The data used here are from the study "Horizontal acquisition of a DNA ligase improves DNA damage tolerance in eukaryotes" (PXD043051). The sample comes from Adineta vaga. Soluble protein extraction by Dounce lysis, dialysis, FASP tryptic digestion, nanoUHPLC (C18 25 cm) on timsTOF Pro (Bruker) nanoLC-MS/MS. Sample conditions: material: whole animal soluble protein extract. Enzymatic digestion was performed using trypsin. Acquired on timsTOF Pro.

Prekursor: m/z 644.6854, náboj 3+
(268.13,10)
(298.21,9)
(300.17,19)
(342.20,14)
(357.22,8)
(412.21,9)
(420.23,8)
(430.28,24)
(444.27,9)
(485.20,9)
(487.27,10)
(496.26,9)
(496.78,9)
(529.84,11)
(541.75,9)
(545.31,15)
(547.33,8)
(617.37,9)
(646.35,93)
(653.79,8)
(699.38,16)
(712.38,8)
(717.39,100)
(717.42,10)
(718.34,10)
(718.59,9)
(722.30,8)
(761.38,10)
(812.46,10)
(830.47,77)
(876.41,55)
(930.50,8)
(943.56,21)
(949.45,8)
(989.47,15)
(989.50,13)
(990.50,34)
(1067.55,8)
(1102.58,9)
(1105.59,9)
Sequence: FKNEEIDILLATDLAAR, 65%; alternatively FKNEEIDILIATDLAAR, 35%
Measured neutral mass: 1931.034 Da
Ions assigned, taking the likeliest candidate:
* 298.21 = int. LLA
* 300.17 = y3-NH3
* 342.20 = int. IDI
* 430.28 = y4
* 545.31 = y5
* 646.35 = y6
* 699.38 = y7-H2O
* 717.39 = y7
* 761.38 = b6
* 812.46 = y8-H2O
* 830.47 = y8
* 876.41 = b7
* 943.56 = y9
* 989.50 = b8
* 1102.58 = b9